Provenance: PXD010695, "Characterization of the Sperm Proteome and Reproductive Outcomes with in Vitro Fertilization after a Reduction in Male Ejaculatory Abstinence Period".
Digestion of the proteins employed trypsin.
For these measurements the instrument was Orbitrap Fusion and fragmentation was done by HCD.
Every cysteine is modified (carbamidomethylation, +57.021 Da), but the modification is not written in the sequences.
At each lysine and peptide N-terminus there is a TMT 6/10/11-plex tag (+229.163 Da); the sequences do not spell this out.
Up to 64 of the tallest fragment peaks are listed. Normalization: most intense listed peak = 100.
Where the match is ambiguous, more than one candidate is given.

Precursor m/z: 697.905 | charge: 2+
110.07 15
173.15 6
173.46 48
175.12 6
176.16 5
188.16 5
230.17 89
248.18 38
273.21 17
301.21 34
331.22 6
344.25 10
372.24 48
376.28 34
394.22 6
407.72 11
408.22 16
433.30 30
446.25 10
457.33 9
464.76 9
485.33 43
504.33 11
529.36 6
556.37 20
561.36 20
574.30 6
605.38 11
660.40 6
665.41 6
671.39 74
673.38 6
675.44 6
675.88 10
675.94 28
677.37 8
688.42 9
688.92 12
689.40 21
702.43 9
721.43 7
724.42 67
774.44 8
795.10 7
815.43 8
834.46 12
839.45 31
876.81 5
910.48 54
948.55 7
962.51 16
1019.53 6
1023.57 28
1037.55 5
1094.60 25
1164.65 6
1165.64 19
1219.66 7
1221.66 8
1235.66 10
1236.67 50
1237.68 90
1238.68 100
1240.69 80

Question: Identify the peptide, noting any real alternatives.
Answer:
  AAIADYQGK, probability 99%

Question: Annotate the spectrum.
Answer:
376.28  y1
433.30  y2
561.36  y3
724.42  y4
839.45  y5
910.48  y6
1023.57  y7
1094.60  y8
301.21  b1
372.24  b2
485.33  b3
556.37  b4
671.39  b5
834.46  b6
962.51  b7
1019.53  b8
273.21  a1
344.25  a2
457.33  a3
689.40  p-NH3++
230.17  cleaved tag

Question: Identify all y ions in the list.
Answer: y1, y2, y3, y4, y5, y6, y7 and y8.

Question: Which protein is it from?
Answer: Dynein axonemal heavy chain 6 (DNAH6, Q9C0G6), residues 1298 to 1306.